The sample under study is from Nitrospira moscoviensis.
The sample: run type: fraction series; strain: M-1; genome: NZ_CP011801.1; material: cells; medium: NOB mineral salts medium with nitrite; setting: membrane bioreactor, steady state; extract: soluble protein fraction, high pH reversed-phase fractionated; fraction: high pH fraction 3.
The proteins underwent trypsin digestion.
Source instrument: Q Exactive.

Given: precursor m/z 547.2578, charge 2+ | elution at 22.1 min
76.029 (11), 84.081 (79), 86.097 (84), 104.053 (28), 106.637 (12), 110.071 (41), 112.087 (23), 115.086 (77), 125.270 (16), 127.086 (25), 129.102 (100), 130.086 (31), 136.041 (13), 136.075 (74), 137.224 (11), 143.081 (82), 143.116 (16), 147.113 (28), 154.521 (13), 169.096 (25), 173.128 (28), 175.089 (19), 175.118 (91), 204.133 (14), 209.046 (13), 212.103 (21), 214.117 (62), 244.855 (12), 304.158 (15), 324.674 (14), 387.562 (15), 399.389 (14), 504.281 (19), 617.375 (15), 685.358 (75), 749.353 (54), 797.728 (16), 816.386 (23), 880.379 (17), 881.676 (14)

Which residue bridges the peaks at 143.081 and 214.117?
With a residue mass of 71.037, alanine (A) matches the gap of 71.036.

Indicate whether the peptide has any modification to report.
Reportable modification: yes; oxidation on M6.

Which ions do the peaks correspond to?
175.118 (y(1)), 304.158 (y(2)), 749.353 (y(6)), 143.081 (b(2)), 214.117 (b(3)), 685.358 (y(6)-CH4SO), 115.086 (a(2)), 86.097 (immonium L/I), 104.053 (immonium M), 112.087 (immonium R-NH3)

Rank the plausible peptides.
AAAMGM(ox)QLER [0.98]